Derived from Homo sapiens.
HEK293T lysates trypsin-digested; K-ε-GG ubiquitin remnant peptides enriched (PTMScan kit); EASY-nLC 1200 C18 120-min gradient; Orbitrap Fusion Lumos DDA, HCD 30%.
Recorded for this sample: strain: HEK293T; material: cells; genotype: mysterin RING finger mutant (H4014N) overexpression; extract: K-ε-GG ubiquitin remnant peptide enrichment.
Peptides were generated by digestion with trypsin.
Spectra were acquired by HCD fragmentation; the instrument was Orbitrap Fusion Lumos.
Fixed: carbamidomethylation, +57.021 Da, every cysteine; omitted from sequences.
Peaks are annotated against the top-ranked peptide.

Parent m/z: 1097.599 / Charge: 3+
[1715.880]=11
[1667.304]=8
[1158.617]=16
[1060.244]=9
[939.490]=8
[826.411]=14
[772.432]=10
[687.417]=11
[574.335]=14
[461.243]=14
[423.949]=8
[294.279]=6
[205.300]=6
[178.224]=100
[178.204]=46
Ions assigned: 461.24 (y4); 574.34 (y5); 687.42 (y6); 1158.62 (y10); 826.41 (b8); 939.49 (b9)
Match: IPCVDAGLISPLVQLLNSK[GG]DQEVLLQTGR [uncertain]